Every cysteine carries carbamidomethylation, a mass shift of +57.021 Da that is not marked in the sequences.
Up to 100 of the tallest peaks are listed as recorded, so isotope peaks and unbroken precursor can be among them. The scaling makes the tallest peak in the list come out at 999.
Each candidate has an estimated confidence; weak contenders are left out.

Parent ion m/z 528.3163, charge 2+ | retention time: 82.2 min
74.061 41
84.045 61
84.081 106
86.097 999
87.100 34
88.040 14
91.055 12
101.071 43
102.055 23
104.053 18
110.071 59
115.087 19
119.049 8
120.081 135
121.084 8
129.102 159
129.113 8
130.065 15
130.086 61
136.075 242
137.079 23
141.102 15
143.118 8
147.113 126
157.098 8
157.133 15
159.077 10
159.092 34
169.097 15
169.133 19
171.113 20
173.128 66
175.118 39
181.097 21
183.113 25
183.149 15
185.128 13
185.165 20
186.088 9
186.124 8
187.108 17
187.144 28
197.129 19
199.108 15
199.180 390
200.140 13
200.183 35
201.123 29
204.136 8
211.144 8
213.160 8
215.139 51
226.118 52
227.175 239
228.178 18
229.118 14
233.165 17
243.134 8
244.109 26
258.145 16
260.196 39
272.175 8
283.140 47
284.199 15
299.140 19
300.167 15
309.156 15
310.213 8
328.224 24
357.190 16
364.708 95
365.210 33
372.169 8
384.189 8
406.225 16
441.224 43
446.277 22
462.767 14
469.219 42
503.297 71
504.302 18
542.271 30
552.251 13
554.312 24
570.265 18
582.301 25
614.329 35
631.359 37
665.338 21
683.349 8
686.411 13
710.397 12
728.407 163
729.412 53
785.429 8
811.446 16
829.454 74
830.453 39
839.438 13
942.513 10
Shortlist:
#1 ILTPQGWLK: 99%
Modifications: none | Molecular formula: C51H82N12O12 | Precursor mass error: +0.5 ppm | Intensity explained: 73% | Bonds covered: 7 of 8 | Observed mass: 1054.618 Da
Annotation: y_1 +K (147.113), y_2 +L (260.196), y_3 +W (446.277), y_4 +G (503.297), y_5 +Q (631.359), y_6 +P (728.407), y_6++ (364.708), y_7 +T (829.454), b_2 +IL (227.175), b_3 +T (328.224), y_1-H2O (129.102), y_1-NH3 (130.086), y_5-NH3 (614.329), y_7-H2O (811.446), y_7-H2O++ (406.225), y_8-H2O++ (462.767), b_3-H2O (310.213), a_2 (199.180), internal-TP-CO (171.113), internal-TP-H2O (181.097), internal-QG (186.088), internal-LT-CO (187.144), internal-LT-H2O (197.129), internal-TP (199.108), internal-LT (215.139), internal-PQ (226.118), internal-GW (244.109), internal-PQG (283.140), internal-GWL (357.190), internal-QGW (372.169), internal-TPQG (384.189), internal-PQGW (469.219), internal-PQGWL (582.301), immonium T (74.061), immonium Q-NH3 (84.045), immonium K-NH3 (84.081), immonium L/I (86.097), immonium Q (101.071), immonium W (159.092), immonium L/I isotope (87.100), a_2 isotope (200.183), b_2 isotope (228.178), y_6++ isotope (365.210), y_4 isotope (504.302), y_6 isotope (729.412), y_7 isotope (830.453)

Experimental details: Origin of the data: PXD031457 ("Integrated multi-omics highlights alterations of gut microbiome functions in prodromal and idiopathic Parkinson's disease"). Sample conditions: organism: human gut metagenome; material: feces. Digestion protease: trypsin. The instrument used was Q Exactive HF.